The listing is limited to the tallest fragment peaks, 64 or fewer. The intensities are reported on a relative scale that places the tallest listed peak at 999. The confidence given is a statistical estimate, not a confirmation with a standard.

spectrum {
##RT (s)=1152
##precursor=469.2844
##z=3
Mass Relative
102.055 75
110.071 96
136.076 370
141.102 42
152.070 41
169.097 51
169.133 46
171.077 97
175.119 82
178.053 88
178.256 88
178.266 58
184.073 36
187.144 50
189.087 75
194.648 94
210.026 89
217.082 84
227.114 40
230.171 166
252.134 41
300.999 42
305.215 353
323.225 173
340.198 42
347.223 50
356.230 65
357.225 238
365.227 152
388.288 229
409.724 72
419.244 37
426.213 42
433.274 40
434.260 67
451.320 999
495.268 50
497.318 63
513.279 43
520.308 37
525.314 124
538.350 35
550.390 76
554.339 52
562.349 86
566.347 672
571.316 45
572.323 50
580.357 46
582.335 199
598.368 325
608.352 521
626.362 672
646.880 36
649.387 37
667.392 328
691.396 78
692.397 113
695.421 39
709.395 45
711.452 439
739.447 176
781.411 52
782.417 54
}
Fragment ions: 451.320 y1, 566.347 y2, 667.392 y3, 646.880 y9 2+, 357.225 b3, 525.314 b5, 626.362 b6, 739.447 b7, 649.387 y3-H2O, 340.198 b3-NH3, 608.352 b6-H2O, 497.318 a5, 598.368 a6, 711.452 a7, 141.102 internal PA-CO, 169.097 internal PA, 189.087 internal TD-CO, 217.082 internal TD, 305.215 cleaved tag
Best match: LSRPATITDK(tmtpro)
Conf.: 99%
Modified residues: a TMTpro tag on K10 | Share of listed intensity explained: 59% | Bond coverage: 7 of 9 | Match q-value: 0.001 | From protein: Plasminogen (Plg, P20918) | Location: 673-682 | Taxon: Mus musculus | Precursor neutral mass: 1404.831 Da | Residues whose order the peaks leave open: S2-R3, P4-A5

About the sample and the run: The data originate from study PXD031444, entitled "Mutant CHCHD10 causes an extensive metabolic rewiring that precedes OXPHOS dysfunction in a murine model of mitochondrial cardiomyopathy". This sample is of Mus musculus origin. Recorded for this sample: material: heart. Proteolytic enzyme: trypsin. Peptides were fragmented with HCD and the spectra were recorded on Orbitrap Fusion Lumos.